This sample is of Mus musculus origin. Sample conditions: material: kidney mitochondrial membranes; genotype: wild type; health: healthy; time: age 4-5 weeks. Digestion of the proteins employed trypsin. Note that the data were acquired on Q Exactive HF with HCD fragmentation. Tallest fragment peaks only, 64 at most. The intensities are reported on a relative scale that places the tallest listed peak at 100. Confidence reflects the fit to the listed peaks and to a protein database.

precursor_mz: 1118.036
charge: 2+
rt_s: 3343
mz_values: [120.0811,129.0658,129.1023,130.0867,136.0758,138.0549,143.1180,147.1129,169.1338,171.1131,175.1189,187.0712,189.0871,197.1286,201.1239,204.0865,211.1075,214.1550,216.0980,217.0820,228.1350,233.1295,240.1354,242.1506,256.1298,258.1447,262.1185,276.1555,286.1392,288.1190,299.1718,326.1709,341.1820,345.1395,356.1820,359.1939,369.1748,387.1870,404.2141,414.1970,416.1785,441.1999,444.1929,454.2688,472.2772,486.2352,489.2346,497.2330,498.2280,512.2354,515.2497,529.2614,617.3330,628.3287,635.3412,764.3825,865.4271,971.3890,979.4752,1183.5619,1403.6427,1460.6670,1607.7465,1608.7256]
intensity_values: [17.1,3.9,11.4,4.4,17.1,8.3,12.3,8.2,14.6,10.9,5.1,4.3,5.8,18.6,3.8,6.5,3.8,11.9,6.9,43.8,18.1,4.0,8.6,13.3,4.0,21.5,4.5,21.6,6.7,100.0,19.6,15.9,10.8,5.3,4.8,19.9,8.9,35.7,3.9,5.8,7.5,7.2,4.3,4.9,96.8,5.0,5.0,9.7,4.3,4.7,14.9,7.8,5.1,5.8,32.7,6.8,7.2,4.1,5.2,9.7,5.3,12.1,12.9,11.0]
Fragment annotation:
- y1, 147.1129
- y2, 276.1555
- y4, 472.2772
- y5, 635.3412
- y6, 764.3825
- y7, 865.4271
- y8, 979.4752
- y10, 1183.5619
- y12, 1403.6427
- y13, 1460.6670
- y14, 1607.7465
- b2, 217.0820
- b3, 288.1190
- b4, 387.1870
- b5, 515.2497
- b6, 628.3287
- y1-H2O, 129.1023
- y1-NH3, 130.0867
- y2-H2O, 258.1447
- y4-H2O, 454.2688
- y5-H2O, 617.3330
- b4-H2O, 369.1748
- b5-H2O, 497.2330
- a2, 189.0871
- a4, 359.1939
- internal AV-CO, 143.1180
- internal PV-CO, 169.1338
- internal AV, 171.1131
- internal DA, 187.0712
- internal PV, 197.1286
- internal QI-CO, 214.1550
- internal NT, 216.0980
- internal VQ, 228.1350
- internal QI, 242.1506
- internal FN, 262.1185
- internal DAV, 286.1392
- internal AVQ, 299.1718
- internal PVE, 326.1709
- internal NTE, 345.1395
- internal DAVQ, 414.1970
- internal EYPV, 489.2346
- immonium F, 120.0811
- immonium Y, 136.0758
Ranking:
1. TDAVQIFGGYGFNTEYPVEK (very high, 99%)
Molecular formula: C103H147N23O33
Calculated monoisotopic mass: 2234.0532 Da
Share of listed intensity explained: 85%
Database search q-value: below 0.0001
Order not shown by the fragments: T1-D2, G9-Y10, G11-F12, P17-V18